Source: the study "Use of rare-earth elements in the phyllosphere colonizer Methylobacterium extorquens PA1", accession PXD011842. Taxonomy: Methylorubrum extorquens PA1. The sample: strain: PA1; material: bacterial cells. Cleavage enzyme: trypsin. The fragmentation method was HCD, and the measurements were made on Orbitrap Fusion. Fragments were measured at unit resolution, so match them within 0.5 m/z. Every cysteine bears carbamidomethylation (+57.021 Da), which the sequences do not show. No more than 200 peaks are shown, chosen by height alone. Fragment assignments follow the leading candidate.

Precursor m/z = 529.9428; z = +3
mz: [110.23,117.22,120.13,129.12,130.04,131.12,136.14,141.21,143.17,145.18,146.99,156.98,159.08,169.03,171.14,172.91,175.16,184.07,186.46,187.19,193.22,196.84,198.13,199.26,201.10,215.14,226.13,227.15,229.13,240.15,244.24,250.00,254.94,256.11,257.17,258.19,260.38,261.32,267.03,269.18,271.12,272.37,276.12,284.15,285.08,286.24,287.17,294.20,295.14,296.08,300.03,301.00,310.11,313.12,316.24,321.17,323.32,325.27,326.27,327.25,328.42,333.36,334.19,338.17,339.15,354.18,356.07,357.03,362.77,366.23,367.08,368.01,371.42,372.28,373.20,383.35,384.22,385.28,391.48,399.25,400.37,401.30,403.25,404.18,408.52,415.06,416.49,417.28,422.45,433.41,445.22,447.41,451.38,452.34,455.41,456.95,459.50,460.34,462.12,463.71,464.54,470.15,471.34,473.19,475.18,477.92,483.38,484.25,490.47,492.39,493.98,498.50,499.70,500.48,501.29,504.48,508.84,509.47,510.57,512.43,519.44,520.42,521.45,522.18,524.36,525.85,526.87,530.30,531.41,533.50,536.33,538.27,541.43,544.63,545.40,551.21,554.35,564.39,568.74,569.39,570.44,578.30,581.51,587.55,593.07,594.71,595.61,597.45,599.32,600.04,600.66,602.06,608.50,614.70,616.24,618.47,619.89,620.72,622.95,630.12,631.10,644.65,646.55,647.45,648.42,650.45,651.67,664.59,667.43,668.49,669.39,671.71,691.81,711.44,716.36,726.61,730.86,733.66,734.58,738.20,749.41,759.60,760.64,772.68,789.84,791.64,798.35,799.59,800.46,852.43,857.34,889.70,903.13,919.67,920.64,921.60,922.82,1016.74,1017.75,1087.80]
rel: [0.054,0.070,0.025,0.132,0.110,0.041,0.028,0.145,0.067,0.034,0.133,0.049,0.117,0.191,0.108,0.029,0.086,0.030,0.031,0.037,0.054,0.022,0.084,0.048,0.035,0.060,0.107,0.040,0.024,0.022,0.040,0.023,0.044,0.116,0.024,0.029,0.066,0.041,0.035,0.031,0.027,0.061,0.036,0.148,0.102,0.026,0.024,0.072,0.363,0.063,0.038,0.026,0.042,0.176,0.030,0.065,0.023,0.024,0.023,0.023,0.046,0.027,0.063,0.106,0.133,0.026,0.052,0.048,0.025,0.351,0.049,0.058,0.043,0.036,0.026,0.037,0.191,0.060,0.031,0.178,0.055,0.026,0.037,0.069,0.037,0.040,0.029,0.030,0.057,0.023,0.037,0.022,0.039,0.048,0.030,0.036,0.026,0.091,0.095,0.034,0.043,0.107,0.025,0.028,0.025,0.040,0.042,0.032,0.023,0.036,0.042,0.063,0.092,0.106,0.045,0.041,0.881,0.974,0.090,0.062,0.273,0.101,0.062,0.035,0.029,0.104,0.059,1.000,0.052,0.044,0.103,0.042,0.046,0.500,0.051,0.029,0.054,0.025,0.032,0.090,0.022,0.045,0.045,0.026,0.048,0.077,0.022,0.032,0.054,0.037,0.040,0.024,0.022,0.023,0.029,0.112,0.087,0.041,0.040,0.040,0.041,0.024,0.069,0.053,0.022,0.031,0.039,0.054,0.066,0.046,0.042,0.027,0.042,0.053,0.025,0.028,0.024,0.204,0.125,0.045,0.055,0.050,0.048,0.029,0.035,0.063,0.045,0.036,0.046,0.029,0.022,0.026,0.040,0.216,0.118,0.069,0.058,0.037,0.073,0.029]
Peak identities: y1 +K 146.99; y3 +KF 422.45; y4 +P 519.44; y5 +V 618.47; y6 +D 733.66; y7 +W 919.67; y7++ 460.34; y8 +P 1016.74; y8++ 508.84; y9++ +A 544.63; b2 +EG 187.19; b3 +G 244.24; y1-H2O 129.12; b2-H2O 169.03; b3-H2O 226.13; b4-H2O 313.12; b5-H2O 384.22; imm(F) 120.13; imm(W) 159.08; b5-H2O 13C 385.28; y4 13C 520.42; y6 13C 734.58; y7 13C 920.64
Proposed peptide: EGGSAVAPWDVPKFK
ID confidence: near certain, 99%
Modifications: none
Chemical formula: C74H110N18O21
Calculated mass: 1586.8093 Da